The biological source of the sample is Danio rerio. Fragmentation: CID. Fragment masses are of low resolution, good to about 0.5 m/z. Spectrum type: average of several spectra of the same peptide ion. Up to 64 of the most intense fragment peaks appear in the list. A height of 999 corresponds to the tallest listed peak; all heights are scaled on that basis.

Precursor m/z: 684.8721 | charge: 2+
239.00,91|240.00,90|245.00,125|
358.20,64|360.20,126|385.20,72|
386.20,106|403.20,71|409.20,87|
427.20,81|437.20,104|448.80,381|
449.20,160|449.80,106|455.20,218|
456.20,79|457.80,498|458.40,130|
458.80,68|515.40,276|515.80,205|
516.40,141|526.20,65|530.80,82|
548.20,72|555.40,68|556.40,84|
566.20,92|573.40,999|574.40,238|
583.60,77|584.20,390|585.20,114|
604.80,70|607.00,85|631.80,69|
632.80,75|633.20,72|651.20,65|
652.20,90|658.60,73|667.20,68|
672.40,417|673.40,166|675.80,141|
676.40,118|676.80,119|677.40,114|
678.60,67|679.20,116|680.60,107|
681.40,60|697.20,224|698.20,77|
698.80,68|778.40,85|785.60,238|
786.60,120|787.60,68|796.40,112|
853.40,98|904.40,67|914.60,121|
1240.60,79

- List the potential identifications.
  Q(pyro)LDDELVGLQKK
Chance of being right: 99%

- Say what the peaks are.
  [(403.20, "y3"), (516.40, "y4"), (573.40, "y5"), (672.40, "y6"), (785.60, "y7"), (914.60, "y8"), (457.80, "y8++"), (515.40, "y9++"), (455.20, "b4"), (584.20, "b5"), (697.20, "b6"), (796.40, "b7"), (853.40, "b8"), (385.20, "y3-H2O"), (386.20, "y3-NH3"), (555.40, "y5-H2O"), (556.40, "y5-NH3"), (448.80, "y8-H2O++"), (437.20, "b4-H2O"), (566.20, "b5-H2O"), (778.40, "b7-H2O"), (427.20, "a4"), (675.80, "precursor-H2O++"), (456.20, "b4 isotope"), (574.40, "y5 isotope"), (585.20, "b5 isotope"), (673.40, "y6 isotope"), (698.20, "b6 isotope"), (786.60, "y7 isotope")]